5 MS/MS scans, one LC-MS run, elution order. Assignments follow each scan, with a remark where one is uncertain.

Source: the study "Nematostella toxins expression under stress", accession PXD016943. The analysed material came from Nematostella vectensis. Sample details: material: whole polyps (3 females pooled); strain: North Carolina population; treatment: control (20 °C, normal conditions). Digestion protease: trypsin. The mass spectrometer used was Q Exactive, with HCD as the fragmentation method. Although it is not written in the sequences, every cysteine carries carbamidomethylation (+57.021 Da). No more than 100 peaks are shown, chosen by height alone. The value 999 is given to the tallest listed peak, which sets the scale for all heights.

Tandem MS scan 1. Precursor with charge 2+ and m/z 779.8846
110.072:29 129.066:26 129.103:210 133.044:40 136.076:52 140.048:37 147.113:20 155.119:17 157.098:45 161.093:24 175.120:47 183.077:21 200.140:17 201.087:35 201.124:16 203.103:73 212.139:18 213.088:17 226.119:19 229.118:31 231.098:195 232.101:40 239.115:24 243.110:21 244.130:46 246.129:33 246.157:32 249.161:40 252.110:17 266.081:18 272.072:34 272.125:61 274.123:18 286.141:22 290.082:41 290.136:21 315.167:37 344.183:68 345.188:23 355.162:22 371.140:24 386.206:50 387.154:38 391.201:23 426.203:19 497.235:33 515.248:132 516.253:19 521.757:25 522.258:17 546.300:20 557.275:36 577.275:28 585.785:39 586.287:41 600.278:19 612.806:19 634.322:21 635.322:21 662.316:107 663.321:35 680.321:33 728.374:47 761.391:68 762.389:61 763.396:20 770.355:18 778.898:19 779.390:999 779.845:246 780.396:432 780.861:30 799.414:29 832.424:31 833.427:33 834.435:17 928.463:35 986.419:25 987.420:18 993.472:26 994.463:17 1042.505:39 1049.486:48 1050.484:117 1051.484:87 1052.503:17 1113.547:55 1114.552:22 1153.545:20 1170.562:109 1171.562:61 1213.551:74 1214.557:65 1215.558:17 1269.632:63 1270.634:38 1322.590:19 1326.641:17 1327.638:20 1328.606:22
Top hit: KPCQTIAENAGVEAA, 99%
Formula: C64H107N19O24S; Species: Nematostella vectensis; Neutral mass: 1557.755 Da; Termini: one end was not made by the enzyme
Fragment assignments: y2 at 161.093; y3 at 290.136; b6 at 728.374; b7 at 799.414; b8 at 928.463; b9 at 1042.505; b9^2 at 521.757; b10 at 1113.547; b10^2 at 557.275; b11 at 1170.562; b11^2 at 585.785; b12 at 1269.632; b12^2 at 635.322; y3-18 at 272.125; b11-17 at 1153.545; b11-17^2 at 577.275; C(cam) immonium at 133.044; b9^2 iso1 at 522.258; b11^2 iso1 at 586.287; b10 iso1 at 1114.552; b11 iso1 at 1171.562; b12 iso1 at 1270.634

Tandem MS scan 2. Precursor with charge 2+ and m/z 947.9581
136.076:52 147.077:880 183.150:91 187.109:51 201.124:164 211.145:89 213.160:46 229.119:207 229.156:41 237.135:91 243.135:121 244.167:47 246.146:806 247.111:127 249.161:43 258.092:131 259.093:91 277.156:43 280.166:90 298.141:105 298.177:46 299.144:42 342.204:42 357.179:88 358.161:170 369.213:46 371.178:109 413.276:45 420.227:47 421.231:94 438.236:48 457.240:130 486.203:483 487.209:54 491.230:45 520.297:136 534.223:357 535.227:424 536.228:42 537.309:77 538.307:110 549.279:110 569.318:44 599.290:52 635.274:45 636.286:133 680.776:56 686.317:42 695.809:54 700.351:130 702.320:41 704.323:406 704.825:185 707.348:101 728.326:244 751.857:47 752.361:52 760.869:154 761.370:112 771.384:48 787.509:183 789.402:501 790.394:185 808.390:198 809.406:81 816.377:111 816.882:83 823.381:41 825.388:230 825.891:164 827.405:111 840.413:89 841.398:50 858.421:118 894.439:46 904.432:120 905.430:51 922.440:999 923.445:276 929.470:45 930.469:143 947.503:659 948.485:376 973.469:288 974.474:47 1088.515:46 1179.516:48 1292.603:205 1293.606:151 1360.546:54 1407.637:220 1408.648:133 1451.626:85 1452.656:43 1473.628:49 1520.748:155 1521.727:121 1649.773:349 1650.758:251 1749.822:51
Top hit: VHGGPTSATNPCLDLEVQ, 99%
Formula: C79H127N23O29S; Species: Nematostella vectensis; Neutral mass: 1893.902 Da; Termini: one end was not made by the enzyme
Fragment assignments: y1 at 147.077; y2 at 246.146; y8 at 973.469; b2 at 237.135; b6 at 549.279; b8 at 707.348; b9 at 808.390; b10 at 922.440; b12 at 1179.516; b13 at 1292.603; b14 at 1407.637; b14^2 at 704.323; b15^2 at 760.869; b16 at 1649.773; b16^2 at 825.388; y2-17 at 229.119; y3-18 at 357.179; y3-17 at 358.161; b9-18 at 790.394; b10-18 at 904.432; b14-17^2 at 695.809; b15-18^2 at 751.857; b16-18^2 at 816.377; LE internal at 243.135; PC internal at 258.092; LDL internal at 342.204; PCL internal at 371.178; PCLD internal at 486.203; PCLDL internal at 599.290; PCLDLE internal at 728.326; PCLD internal iso1 at 487.209; b14^2 iso1 at 704.825; b15-18^2 iso1 at 752.361; b15^2 iso1 at 761.370; b16-18^2 iso1 at 816.882; b16^2 iso1 at 825.891; b10-18 iso1 at 905.430; b10 iso1 at 923.445; y8 iso1 at 974.474; b13 iso1 at 1293.606; b14 iso1 at 1408.648

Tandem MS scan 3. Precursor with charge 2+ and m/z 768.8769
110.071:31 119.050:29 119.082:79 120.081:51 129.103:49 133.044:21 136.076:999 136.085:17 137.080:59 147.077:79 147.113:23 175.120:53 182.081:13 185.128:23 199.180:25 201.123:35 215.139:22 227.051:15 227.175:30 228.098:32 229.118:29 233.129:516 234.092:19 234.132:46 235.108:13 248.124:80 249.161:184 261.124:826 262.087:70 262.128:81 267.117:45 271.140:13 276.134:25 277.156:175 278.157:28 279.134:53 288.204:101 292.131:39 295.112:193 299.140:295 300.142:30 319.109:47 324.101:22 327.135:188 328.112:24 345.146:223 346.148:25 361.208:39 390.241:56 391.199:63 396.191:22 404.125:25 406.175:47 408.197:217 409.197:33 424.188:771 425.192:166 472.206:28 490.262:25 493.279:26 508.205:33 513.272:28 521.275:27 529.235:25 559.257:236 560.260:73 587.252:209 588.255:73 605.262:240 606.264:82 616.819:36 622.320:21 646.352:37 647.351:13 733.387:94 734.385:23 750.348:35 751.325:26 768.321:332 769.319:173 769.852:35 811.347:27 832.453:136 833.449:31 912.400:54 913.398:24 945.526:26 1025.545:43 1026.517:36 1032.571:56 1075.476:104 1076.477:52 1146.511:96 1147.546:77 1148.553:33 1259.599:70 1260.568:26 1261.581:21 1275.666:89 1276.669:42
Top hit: YLLAYTNTEYER as its M+1 isotope, 75%
Neutral mass: 1535.739 Da (M+1 peak)
Fragment assignments: y1 at 175.120; y7 at 912.400; y8 at 1075.476; y9 at 1146.511; y10 at 1259.599; b2 at 277.156; b3 at 390.241; y8-18^2 at 529.235; a2 at 249.161; NTEY internal at 508.205; Y immonium at 136.076; Y immonium iso1 at 137.080; b2 iso1 at 278.157; y7 iso1 at 913.398; y8 iso1 at 1076.477

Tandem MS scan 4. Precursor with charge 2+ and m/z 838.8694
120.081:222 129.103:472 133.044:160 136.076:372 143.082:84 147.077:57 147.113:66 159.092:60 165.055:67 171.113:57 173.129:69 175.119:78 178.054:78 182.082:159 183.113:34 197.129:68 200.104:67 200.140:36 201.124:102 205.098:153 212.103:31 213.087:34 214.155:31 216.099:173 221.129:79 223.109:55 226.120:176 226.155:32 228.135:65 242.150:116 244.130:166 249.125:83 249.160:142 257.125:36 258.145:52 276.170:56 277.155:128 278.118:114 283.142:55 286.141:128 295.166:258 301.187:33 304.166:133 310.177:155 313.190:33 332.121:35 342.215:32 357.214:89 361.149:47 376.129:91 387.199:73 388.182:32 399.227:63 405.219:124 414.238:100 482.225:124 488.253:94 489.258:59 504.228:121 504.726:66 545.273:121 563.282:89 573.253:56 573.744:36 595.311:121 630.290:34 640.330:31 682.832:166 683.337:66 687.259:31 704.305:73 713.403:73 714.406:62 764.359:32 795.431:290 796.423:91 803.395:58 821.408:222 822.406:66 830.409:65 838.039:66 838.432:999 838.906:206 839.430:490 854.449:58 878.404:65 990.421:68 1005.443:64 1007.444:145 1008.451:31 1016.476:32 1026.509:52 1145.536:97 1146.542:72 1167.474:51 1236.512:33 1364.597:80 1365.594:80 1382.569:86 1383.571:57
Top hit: FGVTGTSNNECSQIY, 99%
Formula: C70H105N19O27S; Species: Nematostella vectensis; Neutral mass: 1675.724 Da; Termini: one end was not made by the enzyme
Fragment assignments: y1 at 182.082; y2 at 295.166; b2 at 205.098; b3 at 304.166; b4 at 405.219; b6 at 563.282; b8 at 764.359; b9 at 878.404; b10 at 1007.444; b11 at 1167.474; b13 at 1382.569; y2-18 at 277.155; b4-18 at 387.199; b6-18 at 545.273; b10-17 at 990.421; b12-18 at 1236.512; a3 at 276.170; GVT internal at 258.145; CSQ internal at 376.129; F immonium at 120.081; C(cam) immonium at 133.044; Y immonium at 136.076; b10 iso1 at 1008.451; b13 iso1 at 1383.571

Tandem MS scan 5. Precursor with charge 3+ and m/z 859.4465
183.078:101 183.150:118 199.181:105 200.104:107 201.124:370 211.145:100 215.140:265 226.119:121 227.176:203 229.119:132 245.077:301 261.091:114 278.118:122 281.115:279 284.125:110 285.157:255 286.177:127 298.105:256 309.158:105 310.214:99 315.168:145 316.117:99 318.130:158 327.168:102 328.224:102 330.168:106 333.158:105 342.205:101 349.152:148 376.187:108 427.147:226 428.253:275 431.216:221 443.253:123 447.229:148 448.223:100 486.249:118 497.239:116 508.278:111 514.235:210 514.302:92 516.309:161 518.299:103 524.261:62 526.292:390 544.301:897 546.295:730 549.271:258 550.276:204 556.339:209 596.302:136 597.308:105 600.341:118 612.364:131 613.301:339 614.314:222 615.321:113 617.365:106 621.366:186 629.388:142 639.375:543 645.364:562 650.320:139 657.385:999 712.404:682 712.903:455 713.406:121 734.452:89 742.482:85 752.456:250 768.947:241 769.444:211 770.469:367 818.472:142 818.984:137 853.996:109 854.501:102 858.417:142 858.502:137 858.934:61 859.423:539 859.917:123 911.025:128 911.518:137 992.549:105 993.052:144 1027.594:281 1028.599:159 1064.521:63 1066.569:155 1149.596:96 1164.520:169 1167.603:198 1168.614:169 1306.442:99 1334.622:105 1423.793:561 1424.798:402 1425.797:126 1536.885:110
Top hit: EADEFYNAVIPDALPKQESLVAR as its M+1 isotope, 90%
Formula: C115H179N29O38; Species: Nematostella vectensis; Neutral mass: 2575.318 Da (M+1 peak)
Fragment assignments: y9 at 1027.594; y9^2 at 514.302; y13 at 1423.793; y13^2 at 712.404; y14 at 1536.885; y14^2 at 768.947; y15^2 at 818.472; y16^2 at 853.996; y17^2 at 911.025; y18^2 at 992.549; b3 at 316.117; b2-18 at 183.078; b3-18 at 298.105; b4-18 at 427.147; y13^2 iso1 at 712.903; y13^2 iso2 at 713.406; y14^2 iso1 at 769.444; y16^2 iso1 at 854.501; y17^2 iso1 at 911.518; y18^2 iso1 at 993.052; y9 iso1 at 1028.599; y13 iso1 at 1424.798; y13 iso2 at 1425.797